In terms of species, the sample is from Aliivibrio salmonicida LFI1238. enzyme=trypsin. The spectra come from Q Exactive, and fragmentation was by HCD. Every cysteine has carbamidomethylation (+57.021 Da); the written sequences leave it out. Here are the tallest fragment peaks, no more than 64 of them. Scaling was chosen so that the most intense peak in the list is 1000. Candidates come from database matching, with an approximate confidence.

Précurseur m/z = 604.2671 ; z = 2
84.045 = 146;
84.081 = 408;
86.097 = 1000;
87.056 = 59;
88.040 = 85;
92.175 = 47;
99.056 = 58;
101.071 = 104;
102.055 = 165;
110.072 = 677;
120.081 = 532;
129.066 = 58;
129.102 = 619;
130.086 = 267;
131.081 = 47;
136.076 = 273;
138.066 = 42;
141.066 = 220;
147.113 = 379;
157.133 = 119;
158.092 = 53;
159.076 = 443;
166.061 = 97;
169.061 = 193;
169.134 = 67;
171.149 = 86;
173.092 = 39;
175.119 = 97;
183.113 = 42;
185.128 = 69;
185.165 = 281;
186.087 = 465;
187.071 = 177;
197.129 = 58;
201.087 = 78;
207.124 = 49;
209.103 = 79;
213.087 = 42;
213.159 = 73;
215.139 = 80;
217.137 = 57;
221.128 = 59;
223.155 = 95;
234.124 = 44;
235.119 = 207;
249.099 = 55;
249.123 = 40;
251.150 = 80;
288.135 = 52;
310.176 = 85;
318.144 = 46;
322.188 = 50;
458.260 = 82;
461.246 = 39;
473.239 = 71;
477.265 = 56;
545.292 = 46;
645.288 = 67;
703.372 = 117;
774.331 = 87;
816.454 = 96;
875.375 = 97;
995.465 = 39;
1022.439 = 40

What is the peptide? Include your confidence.
ANFTEGDYYK
ID confidence: very high, 99%

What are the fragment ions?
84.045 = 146 [immonium E-H2O];
84.081 = 408 [immonium K-NH3];
86.097 = 1000 [unknown];
87.056 = 59 [immonium N];
88.040 = 85 [immonium D];
92.175 = 47 [unknown];
99.056 = 58 [unknown];
101.071 = 104 [unknown];
102.055 = 165 [immonium E];
110.072 = 677 [unknown];
120.081 = 532 [immonium F];
129.066 = 58 [unknown];
129.102 = 619 [y1-H2O];
130.086 = 267 [y1-NH3];
131.081 = 47 [unknown];
136.076 = 273 [immonium Y];
138.066 = 42 [unknown];
141.066 = 220 [unknown];
147.113 = 379 [y1];
157.133 = 119 [unknown];
158.092 = 53 [a2];
159.076 = 443 [unknown];
166.061 = 97 [unknown];
169.061 = 193 [b2-NH3];
169.134 = 67 [unknown];
171.149 = 86 [unknown];
173.092 = 39 [unknown];
175.119 = 97 [unknown];
183.113 = 42 [unknown];
185.128 = 69 [unknown];
185.165 = 281 [unknown];
186.087 = 465 [b2];
187.071 = 177 [unknown];
197.129 = 58 [unknown];
201.087 = 78 [unknown];
207.124 = 49 [unknown];
209.103 = 79 [unknown];
213.087 = 42 [unknown];
213.159 = 73 [unknown];
215.139 = 80 [unknown];
217.137 = 57 [unknown];
221.128 = 59 [unknown];
223.155 = 95 [unknown];
234.124 = 44 [unknown];
235.119 = 207 [unknown];
249.099 = 55 [unknown];
249.123 = 40 [unknown];
251.150 = 80 [unknown];
288.135 = 52 [unknown];
310.176 = 85 [y2];
318.144 = 46 [unknown];
322.188 = 50 [unknown];
458.260 = 82 [unknown];
461.246 = 39 [unknown];
473.239 = 71 [y3];
477.265 = 56 [unknown];
545.292 = 46 [unknown];
645.288 = 67 [y5];
703.372 = 117 [unknown];
774.331 = 87 [y6];
816.454 = 96 [unknown];
875.375 = 97 [y7];
995.465 = 39 [unknown];
1022.439 = 40 [y8]

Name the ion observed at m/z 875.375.
The ion y7 gives the peak at m/z 875.375; it corresponds to the last 7 residues (TEGDYYK), charge 1+.

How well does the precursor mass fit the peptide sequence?
The calculated value is m/z 604.2669, and the resulting error is +0.3 ppm.